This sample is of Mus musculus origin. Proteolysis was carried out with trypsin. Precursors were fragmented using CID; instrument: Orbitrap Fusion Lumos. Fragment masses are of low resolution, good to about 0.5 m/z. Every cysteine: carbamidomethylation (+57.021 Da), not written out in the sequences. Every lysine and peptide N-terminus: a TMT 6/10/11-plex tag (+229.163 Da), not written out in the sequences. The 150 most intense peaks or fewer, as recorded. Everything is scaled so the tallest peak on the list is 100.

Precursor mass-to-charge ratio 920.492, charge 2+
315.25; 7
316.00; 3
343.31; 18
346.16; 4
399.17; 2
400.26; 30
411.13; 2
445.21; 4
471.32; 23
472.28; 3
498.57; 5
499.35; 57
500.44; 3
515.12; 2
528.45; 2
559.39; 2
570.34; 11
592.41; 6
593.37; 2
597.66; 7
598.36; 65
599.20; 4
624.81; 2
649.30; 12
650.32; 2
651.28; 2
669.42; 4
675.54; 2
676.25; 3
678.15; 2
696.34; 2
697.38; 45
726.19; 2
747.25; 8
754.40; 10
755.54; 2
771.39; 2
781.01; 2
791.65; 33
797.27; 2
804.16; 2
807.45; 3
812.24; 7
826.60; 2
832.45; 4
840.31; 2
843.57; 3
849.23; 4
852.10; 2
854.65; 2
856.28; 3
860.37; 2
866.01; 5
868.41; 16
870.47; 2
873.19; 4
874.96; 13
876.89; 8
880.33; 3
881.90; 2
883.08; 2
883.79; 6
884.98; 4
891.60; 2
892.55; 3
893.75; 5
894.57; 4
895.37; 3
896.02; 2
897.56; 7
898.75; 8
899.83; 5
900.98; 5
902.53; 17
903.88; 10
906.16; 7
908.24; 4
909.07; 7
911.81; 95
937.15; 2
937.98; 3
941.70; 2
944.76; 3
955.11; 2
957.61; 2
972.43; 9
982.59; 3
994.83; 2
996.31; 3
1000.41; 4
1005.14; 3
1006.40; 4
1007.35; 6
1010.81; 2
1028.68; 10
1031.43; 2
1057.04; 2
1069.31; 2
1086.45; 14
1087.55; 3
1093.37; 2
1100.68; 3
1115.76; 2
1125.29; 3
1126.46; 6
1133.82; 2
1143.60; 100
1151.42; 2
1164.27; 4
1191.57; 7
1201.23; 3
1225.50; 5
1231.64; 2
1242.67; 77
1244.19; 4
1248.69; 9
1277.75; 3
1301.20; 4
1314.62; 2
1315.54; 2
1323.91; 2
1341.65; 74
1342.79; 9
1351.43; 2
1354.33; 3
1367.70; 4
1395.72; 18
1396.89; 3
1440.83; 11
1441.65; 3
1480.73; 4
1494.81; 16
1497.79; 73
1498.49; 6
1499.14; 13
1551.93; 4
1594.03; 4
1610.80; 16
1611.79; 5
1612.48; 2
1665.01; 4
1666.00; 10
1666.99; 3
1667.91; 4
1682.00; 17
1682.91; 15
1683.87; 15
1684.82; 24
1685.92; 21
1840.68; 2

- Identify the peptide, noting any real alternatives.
  IGVVVGNCYGFVGNR - confident

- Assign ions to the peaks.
  * 315.25 = a1
* 343.31 = b1
* 346.16 = y3
* 400.26 = b2
* 445.21 = y4
* 471.32 = a3
* 499.35 = b3
* 500.44 = b3 13C
* 570.34 = a4
* 592.41 = y5
* 593.37 = y5 13C
* 598.36 = b4
* 599.20 = b4 13C
* 649.30 = y6
* 650.32 = y6 13C
* 669.42 = a5
* 697.38 = b5
* 754.40 = b6
* 755.54 = b6 13C
* 868.41 = b7
* 911.81 = parent-H2O^2+
* 972.43 = y8
* 1028.68 = b8
* 1086.45 = y9
* 1087.55 = y9 13C
* 1126.46 = y10-NH3
* 1143.60 = y10
* 1191.57 = b9
* 1225.50 = y11-NH3
* 1242.67 = y11
* 1248.69 = b10
* 1341.65 = y12
* 1342.79 = y12 13C
* 1395.72 = b11
* 1396.89 = b11 13C
* 1440.83 = y13
* 1441.65 = y13 13C
* 1480.73 = y14-NH3
* 1494.81 = b12
* 1497.79 = y14
* 1551.93 = b13
* 1666.00 = b14
* 1666.99 = b14 13C

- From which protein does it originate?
  Peroxisomal bifunctional enzyme (Ehhadh, Q9DBM2), residues 464 to 478.